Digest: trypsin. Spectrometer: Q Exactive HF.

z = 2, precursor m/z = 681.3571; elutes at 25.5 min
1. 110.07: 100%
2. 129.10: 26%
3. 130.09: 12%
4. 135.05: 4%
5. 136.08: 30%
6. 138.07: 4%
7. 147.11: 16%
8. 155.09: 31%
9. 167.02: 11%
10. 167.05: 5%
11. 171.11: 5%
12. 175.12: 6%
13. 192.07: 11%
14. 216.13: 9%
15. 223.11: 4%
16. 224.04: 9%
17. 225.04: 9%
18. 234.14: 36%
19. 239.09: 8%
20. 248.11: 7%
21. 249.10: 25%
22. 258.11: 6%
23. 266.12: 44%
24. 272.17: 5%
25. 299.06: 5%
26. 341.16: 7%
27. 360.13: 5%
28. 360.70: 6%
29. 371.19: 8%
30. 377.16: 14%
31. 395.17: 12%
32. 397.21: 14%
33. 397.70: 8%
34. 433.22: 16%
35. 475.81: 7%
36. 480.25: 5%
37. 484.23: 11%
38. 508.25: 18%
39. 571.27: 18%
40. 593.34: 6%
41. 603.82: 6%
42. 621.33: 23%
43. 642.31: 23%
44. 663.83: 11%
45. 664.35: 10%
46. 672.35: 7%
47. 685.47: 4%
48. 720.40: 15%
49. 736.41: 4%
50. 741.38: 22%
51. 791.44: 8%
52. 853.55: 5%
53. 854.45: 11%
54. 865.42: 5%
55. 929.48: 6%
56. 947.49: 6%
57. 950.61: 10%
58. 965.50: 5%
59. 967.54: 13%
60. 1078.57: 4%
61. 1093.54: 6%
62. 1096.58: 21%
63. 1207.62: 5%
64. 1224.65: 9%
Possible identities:
- HQELIVASSYSK | 99%
Modifications: none; Calculated mass: 1360.6987 Da; Backbone bonds with an ion: 11 of 11; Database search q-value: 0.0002; Neutral mass: 1360.700 Da
Assignments: 110.07 (imm(H)), 129.10 (y1-H2O+), 130.09 (y1-NH3+), 136.08 (imm(Y)), 147.11 (y1+), 171.11 (int(VA)), 216.13 (y2-H2O+), 234.14 (y2+), 248.11 (b2-H2O+), 249.10 (b2-NH3+), 258.11 (int(QE)), 266.12 (b2+), 360.70 (b6++), 371.19 (y7++), 377.16 (b3-H2O+), 395.17 (b3+), 397.21 (y3+), 480.25 (a4+), 484.23 (y4+), 508.25 (b4+), 571.27 (y5+), 593.34 (a5+), 603.82 (y11-H2O++), 621.33 (b5+), 642.31 (y6+), 672.35 (precursor-H2O++), 720.40 (b6+), 741.38 (y7+), 791.44 (b7+), 947.49 (b9-H2O+), 965.50 (b9+), 967.54 (y9+), 1078.57 (y10-H2O+), 1096.58 (y10+), 1207.62 (y11-NH3+), 1224.65 (y11+)
Another precursor seems to contribute: TGNRHDLAVEPPAPTVLKK, 3+, precursor 681.72. Ions: 853.55 (y8+), 865.42 (b8+), 950.61 (y9+), 1093.54 (b10+)